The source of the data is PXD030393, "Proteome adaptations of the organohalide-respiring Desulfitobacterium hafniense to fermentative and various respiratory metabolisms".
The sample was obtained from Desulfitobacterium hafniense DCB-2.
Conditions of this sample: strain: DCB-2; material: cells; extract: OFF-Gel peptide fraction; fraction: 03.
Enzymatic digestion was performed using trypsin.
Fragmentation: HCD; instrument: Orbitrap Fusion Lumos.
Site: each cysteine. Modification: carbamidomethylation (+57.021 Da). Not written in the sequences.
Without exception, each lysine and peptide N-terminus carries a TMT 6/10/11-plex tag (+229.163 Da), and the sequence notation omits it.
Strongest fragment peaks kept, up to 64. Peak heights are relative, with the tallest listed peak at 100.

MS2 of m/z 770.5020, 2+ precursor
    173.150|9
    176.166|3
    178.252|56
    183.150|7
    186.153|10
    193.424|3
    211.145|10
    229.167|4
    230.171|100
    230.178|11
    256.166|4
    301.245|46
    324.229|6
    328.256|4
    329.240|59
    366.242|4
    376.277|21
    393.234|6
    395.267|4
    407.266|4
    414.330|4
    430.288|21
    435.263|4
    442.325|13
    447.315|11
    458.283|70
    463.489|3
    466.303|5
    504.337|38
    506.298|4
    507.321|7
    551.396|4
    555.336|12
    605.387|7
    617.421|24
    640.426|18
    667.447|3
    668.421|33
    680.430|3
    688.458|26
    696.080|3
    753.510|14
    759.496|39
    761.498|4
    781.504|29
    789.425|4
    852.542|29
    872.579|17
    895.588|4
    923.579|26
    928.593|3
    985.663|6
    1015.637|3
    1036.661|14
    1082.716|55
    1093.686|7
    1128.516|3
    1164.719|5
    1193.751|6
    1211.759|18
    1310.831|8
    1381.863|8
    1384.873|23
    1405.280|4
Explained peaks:
376.28: y1
447.32: y2
504.34: y3
617.42: y4
688.46: y5
759.50: y6
872.58: y7
985.66: y8
1082.72: y9
1211.76: y10
329.24: b1
458.28: b2
555.34: b3
668.42: b4
781.50: b5
852.54: b6
923.58: b7
1036.66: b8
1093.69: b9
1164.72: b10
1193.75: y10-H2O
301.25: a1
430.29: a2
640.43: a4
753.51: a5
895.59: a7
761.50: prec-H2O++
183.15: internal-PL-CO
211.15: internal-PL
256.17: internal-IAA
324.23: internal-PLI
395.27: internal-PLIA
466.30: internal-PLIAA
230.17: whole tag
Top candidate: VEPLIAALGAK
Assignment confidence: near certain
Mods: only the fixed ones
Elemental formula: C66[13C]8H128N14[15N]2O18
Calculated monoisotopic mass: 1538.9802 Da
Error: +6.0 ppm
Intensity explained: 78%
Backbone bonds with an ion: 10 of 10
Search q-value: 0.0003
Protein match: Sulfite reductase, dissimilatory-type beta subunit (Dhaf_0253, B8G0Q2)
Protein positions: 96-106
Neutral mass: 1538.989 Da
Residues whose order the peaks leave open: none